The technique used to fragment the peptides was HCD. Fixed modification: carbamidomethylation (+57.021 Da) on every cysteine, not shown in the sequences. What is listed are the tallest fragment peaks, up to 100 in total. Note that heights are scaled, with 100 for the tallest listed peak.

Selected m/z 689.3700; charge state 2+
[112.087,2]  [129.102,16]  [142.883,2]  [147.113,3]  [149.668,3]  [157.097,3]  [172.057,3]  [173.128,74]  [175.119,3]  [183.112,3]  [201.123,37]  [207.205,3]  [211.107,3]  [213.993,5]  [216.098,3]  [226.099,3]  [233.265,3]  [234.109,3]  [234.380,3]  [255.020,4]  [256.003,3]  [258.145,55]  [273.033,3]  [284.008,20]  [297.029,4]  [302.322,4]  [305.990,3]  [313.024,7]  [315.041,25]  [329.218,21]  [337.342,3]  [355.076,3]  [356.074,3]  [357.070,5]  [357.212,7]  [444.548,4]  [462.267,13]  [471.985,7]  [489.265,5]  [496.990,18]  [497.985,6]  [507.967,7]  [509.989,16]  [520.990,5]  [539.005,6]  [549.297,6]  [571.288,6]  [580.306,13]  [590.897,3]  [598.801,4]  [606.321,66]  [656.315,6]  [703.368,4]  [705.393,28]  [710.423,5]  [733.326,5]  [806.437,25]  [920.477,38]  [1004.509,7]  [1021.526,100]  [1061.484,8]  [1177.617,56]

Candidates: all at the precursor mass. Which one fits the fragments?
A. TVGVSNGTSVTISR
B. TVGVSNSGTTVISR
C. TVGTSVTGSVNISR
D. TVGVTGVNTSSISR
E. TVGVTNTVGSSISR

Option E. Totals of matched b and y ions: 6 for A, 6 for B, 5 for C, 9 for D and 12 for E.

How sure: firm, 99%
Labelled peaks:
- 175.119: y1 +R
- 462.267: y4 +SIS
- 549.297: y5 +S
- 606.321: y6 +G
- 705.393: y7 +V
- 806.437: y8 +T
- 920.477: y9 +N
- 1021.526: y10 +T
- 1177.617: y12 +GV
- 201.123: b2 +TV
- 258.145: b3 +G
- 357.212: b4 +V
- 1004.509: y10-NH3
- 580.306: y12-H2O^2
- 183.112: b2-H2O
- 173.128: a2
- 329.218: a4
- 129.102: int(VG-CO)
- 157.097: int(VG)
- 216.098: int(TN)
- 112.087: imm. R-NH3